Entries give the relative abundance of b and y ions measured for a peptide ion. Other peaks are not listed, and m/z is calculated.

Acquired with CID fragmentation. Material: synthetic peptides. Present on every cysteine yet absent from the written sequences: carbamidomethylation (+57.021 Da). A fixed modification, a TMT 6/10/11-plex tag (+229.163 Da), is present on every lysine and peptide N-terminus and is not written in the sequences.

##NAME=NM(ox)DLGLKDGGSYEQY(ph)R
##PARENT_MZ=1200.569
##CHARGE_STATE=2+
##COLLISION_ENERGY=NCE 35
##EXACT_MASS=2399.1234
         m/e    Rel. Int.          Ion
     1854.93           30        b(13)
     1794.86          190        y(13)
     1725.89           20        b(12)
     1681.78           30        y(12)
     1624.76           10        y(11)
     1511.67           30        y(10)
     1475.79           10        b(10)
     1418.77           10         b(9)
     1361.75          770         b(8)
     1246.72           70         b(7)
     1154.42          120         y(9)
     1113.51           30      b(15)++
     1039.39         1000         y(8)
     1028.97           20      y(15)++
      982.37           30         y(7)
      925.35           40         y(6)
      897.93           60      y(13)++
      889.47           30         b(6)
      838.31           20         y(5)
      776.38           10         b(5)
      756.34           20      y(10)++
      719.36           30         b(4)
      606.28          170         b(3)
      546.21           20         y(3)

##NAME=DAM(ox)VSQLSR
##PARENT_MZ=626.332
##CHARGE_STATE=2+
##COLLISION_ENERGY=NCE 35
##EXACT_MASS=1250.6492
         m/e    Rel. Int.          Ion
     1077.54          466         b(8)
      990.51          247         b(7)
      907.47          589         y(8)
      877.43          288         b(6)
      836.43           68         y(7)
      749.37          110         b(5)
      689.39          205         y(6)
      662.34          260         b(4)
      590.33          384         y(5)
      563.27          425         b(3)
      503.29          205         y(4)
      418.72           41       y(7)++
      416.23          260         b(2)
      375.24          137         y(3)
      345.20         1000         b(1)
      295.67           27       y(5)++
      262.15           96         y(2)
      175.12           27         y(1)

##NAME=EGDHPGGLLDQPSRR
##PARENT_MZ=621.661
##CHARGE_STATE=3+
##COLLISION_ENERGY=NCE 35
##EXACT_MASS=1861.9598
         m/e    Rel. Int.          Ion
     1220.61          210        b(10)
     1098.60           10        y(10)
      871.47           10         y(7)
      844.93          200      b(14)++
      822.39           10         b(6)
      766.88           10      b(13)++
      758.39           30         y(6)
      752.88           50      y(14)++
      724.37           10      y(13)++
      723.36           10      b(12)++
      674.84           40      b(11)++
      668.32          420         b(4)
      666.86         1000      y(12)++
      643.36          130         y(5)
      610.81           80      b(10)++
      598.33          190      y(11)++
      553.30           90       b(9)++
      549.80           80      y(10)++
      531.26          810         b(3)
      521.29           30       y(9)++
      515.30           40         y(4)
      496.75          110       b(8)++
      492.78           10       y(8)++
      440.21          100       b(7)++
      416.23           20         b(2)
      411.70           30       b(6)++
      383.19           10       b(5)++
      379.70           10       y(6)++
      359.21           40         b(1)
      334.66           20       b(4)++
      331.22           20         y(2)
      322.19          160       y(5)++
      258.16           10       y(4)++
      175.12           10         y(1)